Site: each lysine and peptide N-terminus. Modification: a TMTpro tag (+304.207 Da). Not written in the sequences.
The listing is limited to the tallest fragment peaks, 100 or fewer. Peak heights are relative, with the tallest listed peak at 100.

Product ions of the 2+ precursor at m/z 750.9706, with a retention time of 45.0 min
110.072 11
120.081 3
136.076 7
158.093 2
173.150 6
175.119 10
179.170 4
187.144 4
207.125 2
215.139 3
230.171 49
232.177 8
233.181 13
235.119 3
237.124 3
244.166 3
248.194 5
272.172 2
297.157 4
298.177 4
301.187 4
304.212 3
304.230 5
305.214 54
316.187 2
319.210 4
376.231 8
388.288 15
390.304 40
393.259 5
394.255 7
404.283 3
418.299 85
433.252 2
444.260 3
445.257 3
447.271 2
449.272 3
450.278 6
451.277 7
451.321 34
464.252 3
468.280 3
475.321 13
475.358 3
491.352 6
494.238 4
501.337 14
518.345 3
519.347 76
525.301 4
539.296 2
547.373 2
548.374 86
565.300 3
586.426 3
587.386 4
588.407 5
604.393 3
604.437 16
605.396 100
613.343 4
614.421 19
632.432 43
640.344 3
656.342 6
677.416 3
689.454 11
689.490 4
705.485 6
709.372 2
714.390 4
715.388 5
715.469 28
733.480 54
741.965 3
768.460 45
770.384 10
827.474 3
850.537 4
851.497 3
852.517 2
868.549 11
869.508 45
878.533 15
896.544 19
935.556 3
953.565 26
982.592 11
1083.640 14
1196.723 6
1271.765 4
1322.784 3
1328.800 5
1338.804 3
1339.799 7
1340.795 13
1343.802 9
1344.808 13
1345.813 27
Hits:
  LTITYGPK 0.99
Modifications: only the fixed ones
Monoisotopic mass: 1499.9209 Da
Mass error: +3.9 ppm
Bonds covered: 7 of 7
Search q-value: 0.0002
From protein: Fatty acid-binding protein, liver (Fabp1, P12710)
Protein positions: 50-57
Observed mass: 1499.927 Da
Order not shown by the fragments: none
Fragment annotation:
m/z 605.40: y3
m/z 548.37: y2
m/z 418.30: b1
m/z 519.35: b2
m/z 305.21: cleaved tag
m/z 733.48: b4
m/z 869.51: y5
m/z 768.46: y4
m/z 632.43: b3
m/z 390.30: a1
m/z 451.32: y1
m/z 715.47: b4-H2O
m/z 953.57: b6
m/z 614.42: b3-H2O
m/z 896.54: b5
m/z 604.44: a3
m/z 878.53: b5-H2O
m/z 1083.64: y7
m/z 501.34: b2-H2O
m/z 982.59: y6
m/z 868.55: a5
m/z 136.08: imm Y
m/z 705.49: a4
m/z 491.35: a2
m/z 298.18: int TIT-H2O
m/z 187.14: int TI-CO
m/z 587.39: y3-H2O
m/z 741.97: parent-H2O²⁺
m/z 935.56: b6-H2O
m/z 851.50: y5-H2O
m/z 215.14: int TI
m/z 316.19: int TIT

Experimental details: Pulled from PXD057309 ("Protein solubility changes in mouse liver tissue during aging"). Sample: Mus musculus. Sample conditions: run type: fraction series; material: liver; fraction: 15. Protease: trypsin. How were the spectra acquired? On Orbitrap Exploris 480, using HCD.